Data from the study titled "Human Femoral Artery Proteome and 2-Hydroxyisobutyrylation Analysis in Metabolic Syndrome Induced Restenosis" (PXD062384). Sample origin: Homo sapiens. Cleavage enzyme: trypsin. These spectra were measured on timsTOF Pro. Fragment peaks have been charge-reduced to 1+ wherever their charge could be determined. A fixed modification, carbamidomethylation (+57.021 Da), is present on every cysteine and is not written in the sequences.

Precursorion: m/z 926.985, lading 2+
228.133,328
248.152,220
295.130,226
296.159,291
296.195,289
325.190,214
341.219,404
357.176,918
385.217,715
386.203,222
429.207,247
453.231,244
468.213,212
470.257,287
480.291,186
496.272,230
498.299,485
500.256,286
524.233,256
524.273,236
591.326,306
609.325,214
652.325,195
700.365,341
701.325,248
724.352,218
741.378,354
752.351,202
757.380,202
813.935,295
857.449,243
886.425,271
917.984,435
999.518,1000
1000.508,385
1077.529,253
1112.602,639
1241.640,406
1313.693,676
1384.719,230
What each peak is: 228.13 = b2; 341.22 = b3; 357.18 = int NLE; 385.22 = y3; 453.23 = b4-NH3; 470.26 = b4; 480.29 = y4-H2O; 498.30 = y4; 500.26 = y9^2; 524.27 = b5-NH3; 700.37 = y6; 724.35 = b7-NH3; 741.38 = b7; 917.98 = precursor-H2O^2; 999.52 = y9; 1112.60 = y10; 1241.64 = y11
Match: INLEAAELGEISDIHTK (prob. 99%)
PTMs: none; Formula: C80H133N21O29; Calculated monoisotopic mass: 1851.9578 Da; Bond coverage: 9 of 16; Taxon: Homo sapiens; Order not shown by the fragments: I1-N2, G9-I11, S12-D13, H15-K17